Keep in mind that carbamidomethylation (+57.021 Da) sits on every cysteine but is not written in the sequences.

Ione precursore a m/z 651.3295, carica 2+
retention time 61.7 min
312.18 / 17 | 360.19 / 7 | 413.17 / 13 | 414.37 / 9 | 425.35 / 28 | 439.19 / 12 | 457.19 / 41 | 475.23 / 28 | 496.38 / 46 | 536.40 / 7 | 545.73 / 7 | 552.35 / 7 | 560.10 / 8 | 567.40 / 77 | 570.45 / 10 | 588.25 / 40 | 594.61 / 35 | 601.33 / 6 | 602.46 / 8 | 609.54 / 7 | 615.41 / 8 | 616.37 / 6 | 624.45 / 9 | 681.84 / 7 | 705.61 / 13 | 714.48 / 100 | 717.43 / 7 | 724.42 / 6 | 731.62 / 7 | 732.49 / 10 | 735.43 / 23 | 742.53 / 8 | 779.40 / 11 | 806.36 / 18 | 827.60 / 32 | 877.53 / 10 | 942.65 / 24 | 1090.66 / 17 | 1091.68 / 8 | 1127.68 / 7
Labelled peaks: y2+ 312.18; y3+ 425.35; y4+ 496.38; y5+ 567.40; y6+ 714.48; y7+ 827.60; y8+ 942.65; y9++ 536.40; b3+ 360.19; b4+ 475.23; b5+ 588.25; b6+ 735.43; b7+ 806.36; b8+ 877.53; b10+ 1127.68; b4-H2O+ 457.19; b6-H2O+ 717.43
Assignment: (+27.99)-TTEDLFAAIHR
Certainty: 85%
Formula: C57H88N16O19; Calculated monoisotopic mass: 1300.6412 Da; Backbone bonds with an ion: 9 of 10; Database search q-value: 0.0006

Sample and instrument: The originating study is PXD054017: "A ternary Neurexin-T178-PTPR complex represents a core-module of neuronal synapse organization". Organisms in this study: Mus musculus and Rattus norvegicus. Sample details: material: brain membrane fraction; treatment: affinity purification with anti-RTN4R; method: Orbitrap Elite, CID top10. The digesting enzyme was trypsin. Fragment masses are of low resolution, good to about 0.5 m/z.